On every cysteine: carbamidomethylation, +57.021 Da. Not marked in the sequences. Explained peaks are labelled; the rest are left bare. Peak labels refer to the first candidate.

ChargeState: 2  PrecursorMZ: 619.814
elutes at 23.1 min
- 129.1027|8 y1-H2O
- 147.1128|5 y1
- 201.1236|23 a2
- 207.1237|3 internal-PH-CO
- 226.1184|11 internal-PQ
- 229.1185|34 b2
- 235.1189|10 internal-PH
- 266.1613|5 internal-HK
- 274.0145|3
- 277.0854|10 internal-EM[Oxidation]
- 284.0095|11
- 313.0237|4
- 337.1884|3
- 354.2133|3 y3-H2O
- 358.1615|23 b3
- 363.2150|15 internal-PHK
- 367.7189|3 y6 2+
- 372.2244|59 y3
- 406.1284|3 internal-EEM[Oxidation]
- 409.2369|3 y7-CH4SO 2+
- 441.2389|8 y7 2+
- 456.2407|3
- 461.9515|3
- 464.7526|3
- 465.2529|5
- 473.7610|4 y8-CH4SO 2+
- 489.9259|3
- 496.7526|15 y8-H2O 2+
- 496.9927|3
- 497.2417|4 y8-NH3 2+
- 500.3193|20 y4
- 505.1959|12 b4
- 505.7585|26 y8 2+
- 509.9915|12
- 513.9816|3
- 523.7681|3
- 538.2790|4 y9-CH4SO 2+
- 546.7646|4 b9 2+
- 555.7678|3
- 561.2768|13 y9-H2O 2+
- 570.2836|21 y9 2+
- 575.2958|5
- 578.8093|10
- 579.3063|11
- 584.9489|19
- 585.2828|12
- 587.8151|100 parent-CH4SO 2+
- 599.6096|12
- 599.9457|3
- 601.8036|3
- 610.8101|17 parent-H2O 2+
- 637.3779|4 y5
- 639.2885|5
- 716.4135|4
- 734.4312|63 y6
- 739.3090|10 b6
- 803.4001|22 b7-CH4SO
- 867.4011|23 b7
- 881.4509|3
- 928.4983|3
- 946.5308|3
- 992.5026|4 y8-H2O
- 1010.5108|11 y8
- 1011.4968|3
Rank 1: VEEM[Oxidation]PHKPQK
Match probability: 99%
Modifications: oxidation on M4
Calculated monoisotopic mass: 1237.6125 Da
Cleavages seen: 8 of 9
Protein's organism: Homo sapiens
Neutral mass: 1237.613 Da

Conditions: The sample analysed here came from Homo sapiens. Proteins were digested with trypsin. How were the ions fragmented? By HCD.